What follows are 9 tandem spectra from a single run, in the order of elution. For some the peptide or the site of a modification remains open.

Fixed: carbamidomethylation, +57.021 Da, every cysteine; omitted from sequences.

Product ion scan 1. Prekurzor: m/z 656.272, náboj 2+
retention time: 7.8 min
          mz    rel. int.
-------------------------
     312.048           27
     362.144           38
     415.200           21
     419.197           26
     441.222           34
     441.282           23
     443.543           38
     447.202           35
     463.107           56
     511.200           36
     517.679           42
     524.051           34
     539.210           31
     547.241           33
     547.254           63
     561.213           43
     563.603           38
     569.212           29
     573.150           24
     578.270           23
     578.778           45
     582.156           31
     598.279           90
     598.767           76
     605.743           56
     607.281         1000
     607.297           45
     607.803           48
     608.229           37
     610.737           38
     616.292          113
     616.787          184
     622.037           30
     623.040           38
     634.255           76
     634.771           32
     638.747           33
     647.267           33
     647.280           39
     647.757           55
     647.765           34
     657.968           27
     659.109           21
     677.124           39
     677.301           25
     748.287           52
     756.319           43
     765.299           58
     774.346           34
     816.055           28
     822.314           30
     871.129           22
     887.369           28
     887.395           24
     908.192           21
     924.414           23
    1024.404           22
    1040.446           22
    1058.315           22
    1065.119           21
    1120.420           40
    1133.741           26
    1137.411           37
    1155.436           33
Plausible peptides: {"TRS[Phospho]NPEGAEDR": 0.85, "T[Phospho]RSNPEGAEDR": 0.15}
These differ only in where the modification sits.
Interpreted peaks for the leading candidate:
- 607.281: precursor-H3PO4++
- 765.299: b6+
- 605.743: y10++
- 647.757: precursor-NH3++
- 756.319: y7-NH3+
- 1137.411: b10+
- 441.222: b4-H3PO4+
- 647.765: precursor-H2O++ M+1
- 547.241: y5+
- 647.267: precursor-H2O++
- 822.314: b7+
- 569.212: b10++
- 419.197: y3+
- 887.395: y8+
- 924.414: b9-H3PO4+

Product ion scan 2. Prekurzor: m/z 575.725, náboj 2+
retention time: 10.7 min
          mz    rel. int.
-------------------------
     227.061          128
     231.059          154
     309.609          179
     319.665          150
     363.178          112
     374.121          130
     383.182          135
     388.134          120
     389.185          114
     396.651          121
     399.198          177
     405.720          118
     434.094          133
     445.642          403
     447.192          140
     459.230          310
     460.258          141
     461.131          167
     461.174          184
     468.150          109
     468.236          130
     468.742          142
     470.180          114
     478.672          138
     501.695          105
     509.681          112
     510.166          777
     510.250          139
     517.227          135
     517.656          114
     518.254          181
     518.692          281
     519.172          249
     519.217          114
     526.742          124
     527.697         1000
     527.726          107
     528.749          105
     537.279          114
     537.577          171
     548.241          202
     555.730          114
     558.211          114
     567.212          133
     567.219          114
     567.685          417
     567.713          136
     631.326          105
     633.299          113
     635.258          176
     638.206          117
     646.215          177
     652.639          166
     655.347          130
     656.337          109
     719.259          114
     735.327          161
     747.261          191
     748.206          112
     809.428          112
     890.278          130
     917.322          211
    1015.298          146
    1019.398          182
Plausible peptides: {"MSVNS[Phospho]GSSSSK": 0.20, "MSVNSGS[Phospho]SSSK": 0.20, "MSVNSGSSSS[Phospho]K": 0.20, "MSVNSGSSS[Phospho]SK": 0.15}
These differ only in where the modification sits.
Interpreted peaks for the leading candidate:
- 917.322: b9+
- 1019.398: y10+
- 735.327: y8-H3PO4+
- 567.713: precursor-NH3++ M+1
- 567.212: precursor-NH3++
- 526.742: precursor-H3PO4++
- 638.206: b6-H2O+
- 719.259: y7+
- 501.695: y10-NH3++

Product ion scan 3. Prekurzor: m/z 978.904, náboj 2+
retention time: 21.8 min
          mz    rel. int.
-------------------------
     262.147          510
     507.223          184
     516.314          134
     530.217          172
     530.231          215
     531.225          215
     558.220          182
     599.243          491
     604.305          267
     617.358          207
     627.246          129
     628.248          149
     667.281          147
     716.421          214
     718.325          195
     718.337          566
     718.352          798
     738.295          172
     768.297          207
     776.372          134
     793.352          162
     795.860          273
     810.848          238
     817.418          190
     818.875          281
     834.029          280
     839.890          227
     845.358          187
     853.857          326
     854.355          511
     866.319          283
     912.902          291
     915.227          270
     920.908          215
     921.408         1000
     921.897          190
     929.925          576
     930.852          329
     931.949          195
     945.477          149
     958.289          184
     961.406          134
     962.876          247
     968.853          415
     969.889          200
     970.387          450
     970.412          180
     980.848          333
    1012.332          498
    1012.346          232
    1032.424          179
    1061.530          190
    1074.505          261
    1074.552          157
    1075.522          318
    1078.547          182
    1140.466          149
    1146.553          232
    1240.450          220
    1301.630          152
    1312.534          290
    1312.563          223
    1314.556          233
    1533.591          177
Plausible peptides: {"YSSGYSS[Phospho]AEQVNQDVSR": 0.65, "YSSGYS[Phospho]SAEQVNQDVSR": 0.35}
These differ only in where the modification sits.
Interpreted peaks for the leading candidate:
- 718.352: y6+
- 854.355: y15++ M+1
- 1012.332: b9+
- 970.387: precursor-NH3++
- 853.857: y15++
- 604.305: y5+
- 1312.563: y11+
- 817.418: y7+
- 558.220: b5+
- 945.477: y8+
- 627.246: b6-H2O+

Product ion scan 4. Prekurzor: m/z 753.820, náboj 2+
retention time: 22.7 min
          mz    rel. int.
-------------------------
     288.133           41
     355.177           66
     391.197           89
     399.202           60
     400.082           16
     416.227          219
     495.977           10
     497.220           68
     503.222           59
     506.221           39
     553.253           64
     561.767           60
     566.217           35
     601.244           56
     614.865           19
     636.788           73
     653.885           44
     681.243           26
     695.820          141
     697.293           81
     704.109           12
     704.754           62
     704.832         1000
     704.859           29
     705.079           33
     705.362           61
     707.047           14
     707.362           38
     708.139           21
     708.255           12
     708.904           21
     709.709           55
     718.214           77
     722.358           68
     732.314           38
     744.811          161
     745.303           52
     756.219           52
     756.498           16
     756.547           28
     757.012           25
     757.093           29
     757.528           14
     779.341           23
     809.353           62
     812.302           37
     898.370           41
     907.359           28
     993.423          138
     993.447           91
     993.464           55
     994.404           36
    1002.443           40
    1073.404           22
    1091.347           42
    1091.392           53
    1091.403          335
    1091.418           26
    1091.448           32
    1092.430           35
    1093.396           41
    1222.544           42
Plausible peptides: {"WTKPSSFS[Phospho]DSER": 0.45, "WTKPSS[Phospho]FSDSER": 0.40, "WTKPS[Phospho]SFSDSER": 0.10}
These differ only in where the modification sits.
Interpreted peaks for the leading candidate:
- 704.832: precursor-H3PO4++
- 1091.403: y9+
- 416.227: b3+
- 744.811: precursor-H2O++
- 993.423: y9-H3PO4+
- 391.197: y3+
- 497.220: y9-H3PO4++
- 553.253: b10-H3PO4++
- 809.353: y7-H3PO4+
- 399.202: b3-NH3+
- 601.244: y10-H2O++
- 745.303: precursor-NH3++
- 288.133: b2+
- 506.221: y4+
- 1073.404: y9-H2O+

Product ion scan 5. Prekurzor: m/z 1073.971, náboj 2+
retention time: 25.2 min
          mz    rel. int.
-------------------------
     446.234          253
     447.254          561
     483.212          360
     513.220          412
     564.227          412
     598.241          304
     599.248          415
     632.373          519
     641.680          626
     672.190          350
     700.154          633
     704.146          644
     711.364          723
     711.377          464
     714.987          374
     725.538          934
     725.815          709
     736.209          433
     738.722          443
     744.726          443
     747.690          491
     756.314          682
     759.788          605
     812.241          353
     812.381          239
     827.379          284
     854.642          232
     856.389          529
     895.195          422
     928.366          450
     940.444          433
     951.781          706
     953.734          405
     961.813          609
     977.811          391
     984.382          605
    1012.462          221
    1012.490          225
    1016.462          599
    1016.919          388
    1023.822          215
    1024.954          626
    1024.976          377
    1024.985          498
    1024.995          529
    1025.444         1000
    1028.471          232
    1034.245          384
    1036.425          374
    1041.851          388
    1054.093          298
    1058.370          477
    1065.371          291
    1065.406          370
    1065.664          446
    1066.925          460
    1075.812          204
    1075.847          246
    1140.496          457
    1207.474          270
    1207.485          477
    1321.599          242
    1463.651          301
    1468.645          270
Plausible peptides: {"GAAPEGDSAALAEES[Phospho]PPAPSSR": 0.90}
Interpreted peaks:
- 756.314: b9+
- 1207.485: y11+
- 711.377: y7+
- 1140.496: b13+
- 940.444: b11+
- 1024.976: precursor-H3PO4++
- 1036.425: y21-H2O++
- 483.212: b6+
- 598.241: b7+
- 446.234: y4+
- 812.381: y17-H3PO4++

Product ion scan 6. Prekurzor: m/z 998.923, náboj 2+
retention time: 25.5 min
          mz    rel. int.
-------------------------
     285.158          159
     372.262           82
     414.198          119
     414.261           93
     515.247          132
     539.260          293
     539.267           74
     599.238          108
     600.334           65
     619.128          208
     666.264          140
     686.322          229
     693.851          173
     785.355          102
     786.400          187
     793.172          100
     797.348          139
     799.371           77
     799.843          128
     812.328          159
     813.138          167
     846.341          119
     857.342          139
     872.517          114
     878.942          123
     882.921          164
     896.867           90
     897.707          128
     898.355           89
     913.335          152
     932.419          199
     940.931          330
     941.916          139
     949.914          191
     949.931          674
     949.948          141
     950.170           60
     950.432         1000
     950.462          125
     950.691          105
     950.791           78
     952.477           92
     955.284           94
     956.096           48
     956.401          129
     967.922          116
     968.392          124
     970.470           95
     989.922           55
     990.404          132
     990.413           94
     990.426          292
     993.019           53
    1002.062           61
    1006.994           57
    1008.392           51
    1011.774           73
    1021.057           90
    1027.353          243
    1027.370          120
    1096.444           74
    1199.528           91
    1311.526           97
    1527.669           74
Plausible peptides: {"GNIETTS[Phospho]EDGQVFS[Phospho]PKK": 0.60, "GNIETT[Phospho]SEDGQVFS[Phospho]PKK": 0.25}
These differ only in where the modification sits.
Interpreted peaks for the leading candidate:
- 950.432: precursor-H3PO4++ M+1
- 949.931: precursor-H3PO4++
- 539.260: y4+
- 686.322: y5+
- 285.158: b3+
- 515.247: b5+
- 990.404: precursor-NH3++
- 1027.370: b9+
- 414.198: b4+
- 1311.526: b12+
- 970.470: y8+
- 952.477: y8-H2O+
- 372.262: y3+
- 989.922: precursor-H2O++

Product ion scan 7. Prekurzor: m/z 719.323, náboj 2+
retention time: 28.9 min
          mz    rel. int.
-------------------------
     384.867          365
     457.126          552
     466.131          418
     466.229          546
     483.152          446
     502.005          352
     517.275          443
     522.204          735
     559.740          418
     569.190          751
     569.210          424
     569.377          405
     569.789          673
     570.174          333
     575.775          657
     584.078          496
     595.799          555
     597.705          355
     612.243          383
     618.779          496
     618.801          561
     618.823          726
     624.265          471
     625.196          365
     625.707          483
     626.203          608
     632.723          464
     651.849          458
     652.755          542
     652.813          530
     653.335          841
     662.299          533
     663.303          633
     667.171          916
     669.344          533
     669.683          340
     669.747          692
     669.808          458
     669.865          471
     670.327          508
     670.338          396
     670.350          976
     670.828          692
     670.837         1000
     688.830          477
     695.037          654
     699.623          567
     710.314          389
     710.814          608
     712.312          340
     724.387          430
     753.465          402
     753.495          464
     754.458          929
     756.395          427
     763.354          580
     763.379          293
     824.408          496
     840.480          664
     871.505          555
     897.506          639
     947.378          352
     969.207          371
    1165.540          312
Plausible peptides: {"NSGS[Phospho]DGSPSPLLAR": 0.90, "NS[Phospho]GSDGSPSPLLAR": 0.05}
These differ only in where the modification sits.
Interpreted peaks for the leading candidate:
- 667.171: b7-H2O+
- 569.789: y12-H3PO4++
- 840.480: y8+
- 897.506: y9+
- 710.814: precursor-NH3++
- 662.299: y13++
- 618.779: y12++
- 569.377: y5+
- 753.465: y7+
- 670.338: precursor-H3PO4++
- 710.314: precursor-H2O++
- 1165.540: b13-H3PO4+

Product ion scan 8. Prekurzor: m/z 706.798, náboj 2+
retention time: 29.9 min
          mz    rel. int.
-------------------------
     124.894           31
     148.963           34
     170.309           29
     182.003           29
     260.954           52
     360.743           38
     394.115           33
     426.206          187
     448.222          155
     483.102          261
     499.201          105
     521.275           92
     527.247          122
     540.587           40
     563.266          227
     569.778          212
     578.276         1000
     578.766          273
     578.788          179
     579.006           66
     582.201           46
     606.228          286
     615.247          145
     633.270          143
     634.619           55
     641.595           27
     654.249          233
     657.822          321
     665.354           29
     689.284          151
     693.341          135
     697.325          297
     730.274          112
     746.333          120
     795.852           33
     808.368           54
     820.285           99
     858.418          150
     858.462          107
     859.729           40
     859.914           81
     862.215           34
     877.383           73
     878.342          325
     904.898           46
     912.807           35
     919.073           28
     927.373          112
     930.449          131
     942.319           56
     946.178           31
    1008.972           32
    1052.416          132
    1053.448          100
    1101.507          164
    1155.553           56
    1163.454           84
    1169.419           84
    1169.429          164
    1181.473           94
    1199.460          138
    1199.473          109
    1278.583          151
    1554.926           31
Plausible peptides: {"NVFSSSGTSFS[Phospho]GR": 0.45, "NVFSSSGTS[Phospho]FSGR": 0.30, "NVFSSSGT[Phospho]SFSGR": 0.15}
These differ only in where the modification sits.
Interpreted peaks for the leading candidate:
- 878.342: y8+
- 657.822: precursor-H3PO4++
- 1101.507: y11-H3PO4+
- 448.222: b4+
- 693.341: y7-H3PO4+
- 1052.416: y10+
- 1199.473: y11+
- 1181.473: b11+
- 1163.454: b11-H2O+

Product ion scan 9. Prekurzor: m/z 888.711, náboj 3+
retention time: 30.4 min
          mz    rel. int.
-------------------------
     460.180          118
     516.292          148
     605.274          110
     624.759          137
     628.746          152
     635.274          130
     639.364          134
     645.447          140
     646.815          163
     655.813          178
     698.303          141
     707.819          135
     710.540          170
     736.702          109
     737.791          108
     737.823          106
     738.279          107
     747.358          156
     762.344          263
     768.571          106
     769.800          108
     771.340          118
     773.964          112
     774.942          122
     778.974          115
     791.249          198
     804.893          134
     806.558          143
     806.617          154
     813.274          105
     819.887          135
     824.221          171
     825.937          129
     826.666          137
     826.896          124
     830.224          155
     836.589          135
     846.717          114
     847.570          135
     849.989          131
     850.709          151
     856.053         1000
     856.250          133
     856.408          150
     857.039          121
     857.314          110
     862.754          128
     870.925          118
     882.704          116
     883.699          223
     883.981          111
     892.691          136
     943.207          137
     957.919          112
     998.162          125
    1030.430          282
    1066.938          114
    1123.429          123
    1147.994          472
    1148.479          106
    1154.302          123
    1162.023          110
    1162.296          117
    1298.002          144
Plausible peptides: {"[Gln->pyro-Glu]-QQDLHLESPQRQPEY[Phospho]SPES[Phospho]PR": 0.20, "[Gln->pyro-Glu]-QQDLHLESPQRQPEY[Phospho]S[Phospho]PESPR": 0.10, "[Gln->pyro-Glu]-QQDLHLESPQRQPEYS[Phospho]PES[Phospho]PR": 0.10}
These differ only in where the modification sits.
Interpreted peaks for the leading candidate:
- 856.053: precursor-H3PO4+++
- 1147.994: b19-H3PO4++
- 1030.430: y16++
- 826.896: b14-NH3++
- 1123.429: y9-H3PO4+
- 882.704: precursor-H2O+++
- 605.274: b5+

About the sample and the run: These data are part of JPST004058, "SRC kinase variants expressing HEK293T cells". Taxon: Homo sapiens. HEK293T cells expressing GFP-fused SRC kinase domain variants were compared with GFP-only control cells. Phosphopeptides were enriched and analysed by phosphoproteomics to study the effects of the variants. Conditions of this sample: strain: HEK293T; material: cell lysate; extract: TiO2 phosphopeptide enrichment. Digestion of the proteins employed trypsin.